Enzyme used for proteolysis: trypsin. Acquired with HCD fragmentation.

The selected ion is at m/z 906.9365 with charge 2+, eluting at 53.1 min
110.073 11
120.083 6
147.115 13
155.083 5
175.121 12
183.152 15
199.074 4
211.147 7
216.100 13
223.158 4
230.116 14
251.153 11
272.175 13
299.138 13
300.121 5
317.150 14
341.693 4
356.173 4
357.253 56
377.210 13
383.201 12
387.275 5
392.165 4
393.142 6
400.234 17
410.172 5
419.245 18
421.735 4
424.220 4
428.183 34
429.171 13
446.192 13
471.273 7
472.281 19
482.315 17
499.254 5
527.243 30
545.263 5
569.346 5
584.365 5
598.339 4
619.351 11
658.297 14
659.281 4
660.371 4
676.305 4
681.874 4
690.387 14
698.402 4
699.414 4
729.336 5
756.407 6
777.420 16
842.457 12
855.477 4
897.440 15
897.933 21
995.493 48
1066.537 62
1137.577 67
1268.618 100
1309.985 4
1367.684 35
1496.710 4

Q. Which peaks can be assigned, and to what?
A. imm(F) at 120.083; y1 at 147.115; int. PL-28 at 183.152; b2-17 at 199.074; int. PL at 211.147; b2 at 216.100; int. AAS at 230.116; b3-18 at 299.138; b3-17 at 300.121; b3 at 317.150; y3 at 357.253; b4-18 at 428.183; b4-17 at 429.171; b4 at 446.192; y4 at 472.281; b5 at 545.263; y5 at 619.351; b6-18 at 658.297; b6-17 at 659.281; b6 at 676.305; y6 at 690.387; b7-18 at 729.336; y7 at 777.420; p-18^2+ at 897.933; y9 at 995.493; y10 at 1066.537; y11 at 1137.577; y12 at 1268.618; y13 at 1367.684; y14 at 1496.710

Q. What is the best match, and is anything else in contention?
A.
  QSTQ[Deamidated]VMAASMSAFDPLK (0.99)

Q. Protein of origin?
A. Protein TFG (TFG, Q92734), residues 156 to 172.